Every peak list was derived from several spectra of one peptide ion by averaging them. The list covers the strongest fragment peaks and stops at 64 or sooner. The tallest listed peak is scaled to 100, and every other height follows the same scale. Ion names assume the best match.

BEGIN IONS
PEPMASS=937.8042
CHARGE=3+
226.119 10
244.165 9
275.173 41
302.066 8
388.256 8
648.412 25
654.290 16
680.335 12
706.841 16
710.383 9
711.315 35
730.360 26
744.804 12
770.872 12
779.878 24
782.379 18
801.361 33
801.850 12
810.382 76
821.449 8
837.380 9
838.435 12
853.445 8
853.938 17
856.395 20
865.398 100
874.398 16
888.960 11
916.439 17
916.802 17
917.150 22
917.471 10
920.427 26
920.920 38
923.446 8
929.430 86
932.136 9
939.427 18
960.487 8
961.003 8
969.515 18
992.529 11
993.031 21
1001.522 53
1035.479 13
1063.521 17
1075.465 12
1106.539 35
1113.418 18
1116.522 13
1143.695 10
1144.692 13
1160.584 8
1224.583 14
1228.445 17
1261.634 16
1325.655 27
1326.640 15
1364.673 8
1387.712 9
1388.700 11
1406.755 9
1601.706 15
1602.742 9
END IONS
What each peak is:
m/z 929.430: b18-NH3++
m/z 810.382: b7
m/z 1001.522: y19++
m/z 711.315: b6
m/z 1106.539: b10
m/z 1325.655: y12
m/z 920.427: y8-NH3
m/z 993.031: y19-NH3++
m/z 782.379: a7
m/z 969.515: y19-CH4SO++
m/z 654.290: b5
m/z 1261.634: y12-CH4SO
m/z 1326.640: y12 iso1
m/z 1224.583: y11
m/z 1035.479: b9
m/z 680.335: y6
m/z 1388.700: b13 iso1
m/z 992.529: y19-H2O++
m/z 888.960: y17++
m/z 932.136: prec-NH3+++
m/z 1387.712: b13
m/z 821.449: y16-CH4SO++
m/z 1160.584: y11-CH4SO
m/z 853.445: y16++
Proposed peptide: Q(-17.03)IYEHGVPQAPLAVTGETEKTGTM(+15.99)VR 90%
Formula: C122H195N33O41S
Matched intensity: 44%
Bond coverage: 9 of 25
Order taken from the database: Q1-H5, P8-Q9, P11-A13, G16-K20, T21-R26

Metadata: The material is from Escherichia coli. Fragmentation: HCD.